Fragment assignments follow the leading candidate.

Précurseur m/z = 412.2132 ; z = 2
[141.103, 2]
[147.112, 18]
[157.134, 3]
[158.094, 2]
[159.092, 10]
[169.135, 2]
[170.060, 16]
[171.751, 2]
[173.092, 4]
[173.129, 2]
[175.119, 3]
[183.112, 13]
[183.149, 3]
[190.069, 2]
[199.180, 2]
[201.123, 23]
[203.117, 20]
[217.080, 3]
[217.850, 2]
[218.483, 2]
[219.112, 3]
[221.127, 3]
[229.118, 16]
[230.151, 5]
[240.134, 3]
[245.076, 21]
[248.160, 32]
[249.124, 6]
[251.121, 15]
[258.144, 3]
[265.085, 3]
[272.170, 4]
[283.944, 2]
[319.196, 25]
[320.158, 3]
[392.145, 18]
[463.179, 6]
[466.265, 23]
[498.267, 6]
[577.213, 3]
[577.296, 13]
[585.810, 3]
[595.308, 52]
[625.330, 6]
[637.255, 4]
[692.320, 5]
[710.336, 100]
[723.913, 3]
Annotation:
y1 147.112
y2 248.160
y3 319.196
y4 466.265
y5 595.308
y6 710.336
b2 229.118
y2-H2O 230.151
y5-H2O 577.296
y6-H2O 692.320
a2 201.123
internal AT 173.092
internal DE-CO 217.080
internal FA 219.112
internal DE 245.076
internal FAT 320.158
internal DEF 392.145
internal DEFA 463.179
Candidate: LDEFATK (99%)
Chemical formula: C37H58N8O13
Precursor mass error: -0.6 ppm
Share of listed intensity explained: 71%
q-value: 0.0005
Protein: Spectrin alpha chain, non-erythrocytic 1 (SPTAN1, Q13813)
Protein positions: 526-532
Order taken from the database: none

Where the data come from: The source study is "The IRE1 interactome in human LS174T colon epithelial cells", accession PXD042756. Origin (species): Homo sapiens. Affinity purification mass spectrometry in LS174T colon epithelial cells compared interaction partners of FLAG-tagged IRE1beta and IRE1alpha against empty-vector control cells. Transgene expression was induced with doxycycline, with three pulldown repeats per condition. The sample: strain: LS174T; material: colon epithelial cell line. Proteins were proteolysed with trypsin. Note that the instrument was Q Exactive. Charge deconvolution was applied to those fragments whose charge was readable.